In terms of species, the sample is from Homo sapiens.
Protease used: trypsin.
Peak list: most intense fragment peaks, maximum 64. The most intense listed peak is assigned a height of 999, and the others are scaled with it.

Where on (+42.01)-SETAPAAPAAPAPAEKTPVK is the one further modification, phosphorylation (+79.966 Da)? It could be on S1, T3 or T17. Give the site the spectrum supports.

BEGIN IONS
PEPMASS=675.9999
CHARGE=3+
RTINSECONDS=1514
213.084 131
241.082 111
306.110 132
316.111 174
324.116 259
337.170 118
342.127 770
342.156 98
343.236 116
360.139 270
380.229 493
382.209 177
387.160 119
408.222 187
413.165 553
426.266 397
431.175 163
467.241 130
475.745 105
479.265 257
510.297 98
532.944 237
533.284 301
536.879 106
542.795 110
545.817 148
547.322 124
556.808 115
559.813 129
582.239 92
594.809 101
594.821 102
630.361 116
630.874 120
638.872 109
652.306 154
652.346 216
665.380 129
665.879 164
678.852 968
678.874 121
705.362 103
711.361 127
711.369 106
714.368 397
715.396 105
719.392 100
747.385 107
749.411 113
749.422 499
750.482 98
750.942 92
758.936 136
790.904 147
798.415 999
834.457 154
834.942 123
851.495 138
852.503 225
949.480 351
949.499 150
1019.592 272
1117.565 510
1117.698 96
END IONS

y13^2+ at 678.852, y16^2+ at 798.415 and y10 at 1117.565 can be matched with the modification on T17, but not with it on T3. With the modification on T17 there is a fit to y13^2+ at 678.852, y16^2+ at 798.415 and y10 at 1117.565; with it on S1 there is not. The peptide is (+42.01)-SETAPAAPAAPAPAEKT(+79.97)PVK, with the modification on T17.

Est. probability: 99%
Matched peaks: 241.082 (b2-H2O) | 342.127 (b3-H2O) | 343.236 (y3) | 360.139 (b3) | 408.222 (int(PAAPA)) | 413.165 (b4-H2O) | 426.266 (y4-H3PO4) | 431.175 (b4) | 479.265 (int(PAAPAA)) | 510.297 (y10-H3PO4^2+) | 545.817 (y11-H3PO4^2+) | 594.809 (y11^2+) | 652.306 (b7-H2O) | 652.346 (y5) | 665.380 (y14-H3PO4^2+) | 665.879 (y14-H3PO4^2+ 13C) | 678.852 (y13^2+) | 705.362 (y14-H2O^2+) | 714.368 (y14^2+) | 749.422 (y16-H3PO4^2+) | 798.415 (y16^2+) | 851.495 (y8-H3PO4) | 949.480 (y8) | 1019.592 (y10-H3PO4) | 1117.565 (y10)